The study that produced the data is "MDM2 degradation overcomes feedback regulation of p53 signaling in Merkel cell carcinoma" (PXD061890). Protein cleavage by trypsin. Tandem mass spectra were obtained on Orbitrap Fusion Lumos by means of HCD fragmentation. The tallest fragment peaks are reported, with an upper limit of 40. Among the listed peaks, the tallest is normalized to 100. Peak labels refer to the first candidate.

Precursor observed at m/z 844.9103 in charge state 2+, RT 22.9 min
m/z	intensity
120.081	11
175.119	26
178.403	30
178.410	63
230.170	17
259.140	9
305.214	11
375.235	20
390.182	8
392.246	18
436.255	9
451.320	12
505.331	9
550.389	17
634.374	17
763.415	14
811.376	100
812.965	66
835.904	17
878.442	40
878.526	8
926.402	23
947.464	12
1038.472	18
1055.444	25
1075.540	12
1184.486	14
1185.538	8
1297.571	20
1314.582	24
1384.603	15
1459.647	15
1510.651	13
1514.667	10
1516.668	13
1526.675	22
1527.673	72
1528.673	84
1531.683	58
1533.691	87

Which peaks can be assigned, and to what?
y(1) +R 175.119 | y(3) +VT 375.235 | y(6) +C(cam)FE 811.376 | y(7) +D 926.402 | y(8) +E 1055.444 | y(9) +E 1184.486 | y(10) +L 1297.571 | b(1) +(tmtpro)-S 392.246 | b(2) +L 505.331 | b(3) +E 634.374 | b(4) +E 763.415 | b(5) +D 878.442 | b(6) +C(cam) 1038.472 | b(7) +F 1185.538 | b(8) +E 1314.582 | y(2)-NH3 259.140 | p-H2O++ 835.904 | imm. F 120.081 | tag ion 305.214

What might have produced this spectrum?
(tmtpro)-SLEEDC(cam)FEVTR
Conf.: 99%

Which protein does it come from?
Unconventional myosin-XIX (MYO19, Q96H55), residues 270 to 280.

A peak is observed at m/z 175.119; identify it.
m/z: 175.119 | Ion: y(1) | Description: the last residue (R), charge 1+